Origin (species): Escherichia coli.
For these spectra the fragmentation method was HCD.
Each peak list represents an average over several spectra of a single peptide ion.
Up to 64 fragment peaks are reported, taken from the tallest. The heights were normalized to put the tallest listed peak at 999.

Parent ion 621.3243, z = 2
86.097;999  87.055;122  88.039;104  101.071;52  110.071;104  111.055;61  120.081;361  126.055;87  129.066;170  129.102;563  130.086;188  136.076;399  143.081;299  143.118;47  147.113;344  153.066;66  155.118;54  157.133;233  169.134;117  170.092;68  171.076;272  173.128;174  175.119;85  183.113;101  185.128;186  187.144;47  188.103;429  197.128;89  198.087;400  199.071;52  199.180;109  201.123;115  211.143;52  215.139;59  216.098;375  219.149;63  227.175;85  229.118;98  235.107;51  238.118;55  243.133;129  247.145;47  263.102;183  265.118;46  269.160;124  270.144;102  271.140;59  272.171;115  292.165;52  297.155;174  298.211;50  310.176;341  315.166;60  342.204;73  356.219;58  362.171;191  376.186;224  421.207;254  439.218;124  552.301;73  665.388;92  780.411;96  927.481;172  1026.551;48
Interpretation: NTVFDLIEYK
Confidence in the match: confident
Calculated monoisotopic mass: 1240.6340 Da
Intensity explained: 74%
Backbone bonds with an ion: 8 of 9
Residues the ladder does not order: N1-T2
Ion assignments:
86.097;999 [imm L/I]  87.055;122 [a1]  88.039;104 [imm D]  101.071;52 [none]  110.071;104 [none]  111.055;61 [none]  120.081;361 [imm F]  126.055;87 [none]  129.066;170 [none]  129.102;563 [y1-H2O]  130.086;188 [y1-NH3]  136.076;399 [imm Y]  143.081;299 [none]  143.118;47 [none]  147.113;344 [y1]  153.066;66 [none]  155.118;54 [none]  157.133;233 [none]  169.134;117 [none]  170.092;68 [none]  171.076;272 [none]  173.128;174 [int(TV-CO)]  175.119;85 [none]  183.113;101 [int(TV-H2O)]  185.128;186 [none]  187.144;47 [none]  188.103;429 [a2]  197.128;89 [none]  198.087;400 [b2-H2O]  199.071;52 [b2-NH3]  199.180;109 [int(LI-CO)]  201.123;115 [int(TV)]  211.143;52 [none]  215.139;59 [int(IE-CO)]  216.098;375 [b2]  219.149;63 [int(VF-CO)]  227.175;85 [int(LI)]  229.118;98 [int(DL)]  235.107;51 [int(FD-CO)]  238.118;55 [none]  243.133;129 [int(IE)]  247.145;47 [int(VF)]  263.102;183 [int(FD)]  265.118;46 [none]  269.160;124 [none]  270.144;102 [none]  271.140;59 [none]  272.171;115 [none]  292.165;52 [y2-H2O]  297.155;174 [b3-H2O]  298.211;50 [none]  310.176;341 [y2]  315.166;60 [b3]  342.204;73 [int(DLI)]  356.219;58 [int(LIE)]  362.171;191 [int(VFD)]  376.186;224 [int(FDL)]  421.207;254 [y3-H2O]  439.218;124 [y3]  552.301;73 [y4]  665.388;92 [y5]  780.411;96 [y6]  927.481;172 [y7]  1026.551;48 [y8]